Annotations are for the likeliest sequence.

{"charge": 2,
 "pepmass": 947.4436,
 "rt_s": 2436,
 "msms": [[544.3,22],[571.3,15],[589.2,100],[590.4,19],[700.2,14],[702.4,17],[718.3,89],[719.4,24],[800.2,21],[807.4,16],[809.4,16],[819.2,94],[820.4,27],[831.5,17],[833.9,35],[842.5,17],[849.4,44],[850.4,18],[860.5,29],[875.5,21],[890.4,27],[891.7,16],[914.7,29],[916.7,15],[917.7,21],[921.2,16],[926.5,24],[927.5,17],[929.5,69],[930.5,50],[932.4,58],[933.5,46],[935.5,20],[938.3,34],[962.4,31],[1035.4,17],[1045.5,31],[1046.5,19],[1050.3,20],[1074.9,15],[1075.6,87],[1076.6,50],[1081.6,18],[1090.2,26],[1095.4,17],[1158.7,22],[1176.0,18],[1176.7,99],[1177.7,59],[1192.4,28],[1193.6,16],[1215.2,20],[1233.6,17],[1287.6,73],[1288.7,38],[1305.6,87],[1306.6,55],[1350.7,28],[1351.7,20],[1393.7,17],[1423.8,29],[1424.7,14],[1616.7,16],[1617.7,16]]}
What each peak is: y6 = 589.2, y7 = 718.3, y8 = 819.2, y9 = 932.4, y10 = 1045.5, y11 = 1192.4, y13 = 1350.7, b6 = 544.3, b8 = 702.4, b9 = 849.4, b10 = 962.4, b11 = 1075.6, b12 = 1176.7, b13 = 1305.6, b16 = 1616.7, y6-H2O = 571.3, p-H2O++ = 938.3, y6 13C = 590.4, y7 13C = 719.4, y8 13C = 820.4, b9 13C = 850.4, y10 13C = 1046.5, b11 13C = 1076.6, b12 13C = 1177.7, y11 13C = 1193.6, b13 13C = 1306.6, y13 13C = 1351.7, b16 13C = 1617.7
Peptide candidates:
* C(+57.02)AAGAISAFLLTEPDVGSD (90%)
Mods: carbamidomethylation on C1
Elemental formula: C81H128N20O30S
Calculated mass: 1892.8826 Da
Mass error: -5.2 ppm
Explained intensity: 57%
Bond coverage: 8 of 18
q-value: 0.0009
Taxon: Mycobacterium tuberculosis
Cleavage: one end was not made by the enzyme
Order not fixed by the main ion series: C1-I6, S7-A8, P14-V16, G17-D19

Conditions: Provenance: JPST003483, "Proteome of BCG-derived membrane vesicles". In terms of species, the sample is from Mycobacterium tuberculosis variant bovis BCG. Sample conditions: strain: BCG; material: membrane vesicles; extract: SDS-PAGE in-gel tryptic digest. Proteolytic enzyme: trypsin. Acquisition was done on LTQ Orbitrap Velos Pro. Expect fragment mass errors of up to 0.5 m/z.